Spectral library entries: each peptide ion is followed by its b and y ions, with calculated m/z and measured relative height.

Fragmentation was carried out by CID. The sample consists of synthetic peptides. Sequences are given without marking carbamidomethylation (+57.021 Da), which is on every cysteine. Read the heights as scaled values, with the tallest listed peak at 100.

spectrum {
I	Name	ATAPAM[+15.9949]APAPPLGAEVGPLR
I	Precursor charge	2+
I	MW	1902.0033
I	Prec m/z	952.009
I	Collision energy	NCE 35
- (288.203 1) y2
- (385.256 3) y3
- (412.219 1) b5
- (442.277 5) y4
- (541.346 10) y5
- (553.322 2) y11^2+
- (559.254 5) b6
- (630.292 8) b7
- (637.367 4) y13^2+
- (670.388 3) y6
- (727.344 1) b8
- (741.425 3) y7
- (746.403 1) y15^2+
- (798.381 29) b9
- (798.447 29) y8
- (830.448 100) y17^2+
- (865.967 20) y18^2+
- (895.434 3) b10
- (911.531 14) y9
- (916.490 8) y19^2+
- (1105.571 46) b12
- (1105.636 46) y11
- (1162.593 3) b13
- (1176.674 3) y12
- (1233.630 4) b14
- (1273.726 63) y13
- (1344.763 18) y14
- (1362.672 9) b15
- (1461.741 7) b16
- (1491.799 5) y15
- (1518.762 2) b17
- (1562.836 1) y16
- (1615.815 1) b18
- (1659.889 2) y17
- (1728.899 4) b19
}

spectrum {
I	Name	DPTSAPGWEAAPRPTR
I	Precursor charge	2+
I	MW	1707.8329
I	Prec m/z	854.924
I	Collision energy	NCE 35
- (314.135 1) b3
- (373.219 1) y3
- (401.167 1) b4
- (449.249 1) y8^2+
- (472.204 1) b5
- (529.320 1) y4
- (542.288 1) y9^2+
- (569.257 1) b6
- (619.325 1) y11^2+
- (626.278 1) b7
- (626.373 1) y5
- (654.844 1) y12^2+
- (697.410 1) y6
- (698.360 1) y13^2+
- (717.344 1) b14^2+
- (748.884 3) y14^2+
- (768.448 1) y7
- (797.410 100) y15^2+
- (812.357 1) b8
- (897.490 1) y8
- (941.400 1) b9
- (1012.437 1) b10
- (1083.474 1) b11
- (1083.569 1) y9
- (1140.591 1) y10
- (1180.527 1) b12
- (1237.644 1) y11
- (1308.681 1) y12
- (1336.628 1) b13
- (1395.713 1) y13
- (1433.681 1) b14
- (1496.760 1) y14
- (1534.729 1) b15
}

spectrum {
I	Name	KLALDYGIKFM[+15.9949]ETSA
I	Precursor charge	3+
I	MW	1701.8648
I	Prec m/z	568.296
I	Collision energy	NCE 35
- (177.087 6) y2
- (242.186 1) b2
- (271.171 1) b5^2+
- (278.135 2) y3
- (313.223 1) b3
- (352.703 1) b6^2+
- (381.213 1) b7^2+
- (407.177 4) y4
- (415.192 1) y7^2+
- (426.307 1) b4
- (437.755 1) b8^2+
- (471.734 1) y8^2+
- (500.244 6) y9^2+
- (501.803 4) b9^2+
- (541.334 12) b5
- (554.213 3) y5
- (575.337 2) b10^2+
- (581.776 2) y10^2+
- (639.290 1) y11^2+
- (648.855 21) b11^2+
- (695.832 1) y12^2+
- (701.281 5) y6
- (704.398 2) b6
- (713.376 19) b12^2+
- (731.350 3) y13^2+
- (761.419 3) b7
- (763.900 100) b13^2+
- (787.892 12) y14^2+
- (807.416 80) b14^2+
- (829.376 3) y7
- (874.503 7) b8
- (942.460 1) y8
- (999.482 1) y9
- (1002.598 1) b9
- (1162.545 1) y10
}

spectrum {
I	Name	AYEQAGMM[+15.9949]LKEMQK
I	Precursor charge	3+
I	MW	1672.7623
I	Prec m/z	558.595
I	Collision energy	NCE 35
- (235.108 9) b2
- (268.131 1) y4^2+
- (275.171 1) y2
- (332.178 1) y5^2+
- (364.150 2) b3
- (388.720 1) y6^2+
- (406.212 1) y3
- (462.238 3) y7^2+
- (492.209 2) b4
- (527.758 2) y8^2+
- (535.254 6) y4
- (563.246 1) b5
- (591.788 12) y10^2+
- (620.267 1) b6
- (655.817 23) y11^2+
- (663.349 1) y5
- (720.338 100) y12^2+
- (764.336 1) b13^2+
- (776.433 1) y6
- (801.870 4) y13^2+
- (898.343 1) b8
- (923.469 1) y7
- (1054.509 1) y8
- (1182.568 1) y10
}

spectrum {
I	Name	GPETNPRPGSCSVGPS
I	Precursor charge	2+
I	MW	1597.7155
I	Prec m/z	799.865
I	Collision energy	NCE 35
- (260.124 8) y3
- (284.124 3) b3
- (359.193 3) y4
- (385.172 3) b4
- (425.214 1) b8^2+
- (446.225 5) y5
- (497.241 1) b10^2+
- (499.215 8) b5
- (502.235 1) y10^2+
- (550.761 4) y11^2+
- (577.256 1) b11^2+
- (596.267 1) b6
- (606.255 3) y6
- (607.783 1) y12^2+
- (620.772 2) b12^2+
- (658.307 4) y13^2+
- (670.307 31) b13^2+
- (693.287 1) y7
- (698.817 28) b14^2+
- (722.828 2) y14^2+
- (747.344 15) b15^2+
- (750.309 1) y8
- (752.369 58) b7
- (771.354 4) y15^2+
- (847.361 55) y9
- (849.421 2) b8
- (906.443 3) b9
- (993.475 5) b10
- (1003.463 7) y10
- (1100.515 100) y11
- (1153.505 5) b11
- (1214.558 19) y12
- (1240.537 8) b12
- (1315.606 10) y13
- (1339.606 44) b13
- (1396.627 26) b14
- (1444.649 2) y14
}

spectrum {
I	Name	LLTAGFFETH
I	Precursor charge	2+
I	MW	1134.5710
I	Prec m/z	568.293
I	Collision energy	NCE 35
- (227.175 20) b2
- (257.124 3) y2
- (328.223 11) b3
- (369.166 1) y6^2+
- (386.167 4) y3
- (399.260 6) b4
- (404.685 1) y7^2+
- (455.209 23) y8^2+
- (456.282 5) b5
- (511.751 4) y9^2+
- (533.235 18) y4
- (603.350 5) b6
- (680.304 15) y5
- (737.325 51) y6
- (750.419 3) b7
- (808.362 25) y7
- (879.461 2) b8
- (909.410 100) y8
- (980.509 1) b9
- (1022.494 2) y9
}

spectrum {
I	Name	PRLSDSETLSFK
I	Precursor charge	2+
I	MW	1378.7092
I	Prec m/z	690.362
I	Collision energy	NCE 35
- (254.161 8) b2
- (294.181 17) y2
- (367.245 1) b3
- (381.213 24) y3
- (393.193 2) b7^2+
- (406.213 1) y7^2+
- (443.717 7) b8^2+
- (454.277 7) b4
- (463.727 1) y8^2+
- (494.297 10) y4
- (500.259 1) b9^2+
- (507.243 1) y9^2+
- (543.775 15) b10^2+
- (563.785 1) y10^2+
- (569.304 100) b5
- (595.345 26) y5
- (617.309 8) b11^2+
- (641.836 4) y11^2+
- (656.336 4) b6
- (724.388 2) y6
- (785.379 35) b7
- (811.420 81) y7
- (886.427 13) b8
- (926.447 4) y8
- (999.511 44) b9
- (1013.479 5) y9
- (1086.543 31) b10
- (1126.563 17) y10
- (1233.611 34) b11
- (1282.664 1) y11
}

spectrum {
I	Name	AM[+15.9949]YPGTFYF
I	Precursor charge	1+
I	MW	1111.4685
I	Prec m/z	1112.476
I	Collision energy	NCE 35
- (329.150 1) y2
- (382.143 1) b3
- (476.218 1) y3
- (479.196 1) b4
- (536.217 1) b5
- (577.266 1) y4
- (634.287 1) y5
- (637.265 6) b6
- (731.340 100) y6
- (784.333 32) b7
- (894.403 42) y7
- (947.397 35) b8
- (1041.439 1) y8
}

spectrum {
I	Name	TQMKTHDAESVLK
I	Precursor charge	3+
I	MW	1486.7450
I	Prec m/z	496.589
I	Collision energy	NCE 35
- (147.113 1) y1
- (180.136 1) y3^2+
- (230.114 17) b2
- (245.128 7) b4^2+
- (260.197 3) y2
- (288.174 2) y5^2+
- (295.652 1) b5^2+
- (323.692 2) y6^2+
- (359.265 1) y3
- (361.154 2) b3
- (364.181 4) b6^2+
- (381.206 2) y7^2+
- (421.695 11) b7^2+
- (446.297 6) y4
- (449.735 4) y8^2+
- (457.213 13) b8^2+
- (489.249 2) b4
- (500.259 1) y9^2+
- (521.735 3) b9^2+
- (564.306 11) y10^2+
- (565.251 4) b10^2+
- (575.340 7) y5
- (614.785 8) b11^2+
- (629.827 100) y11^2+
- (646.377 15) y6
- (671.327 8) b12^2+
- (693.856 5) y12^2+
- (727.356 1) b6
- (761.404 11) y7
- (842.383 1) b7
- (898.463 1) y8
- (999.511 4) y9
- (1127.605 1) y10
- (1228.563 1) b11
}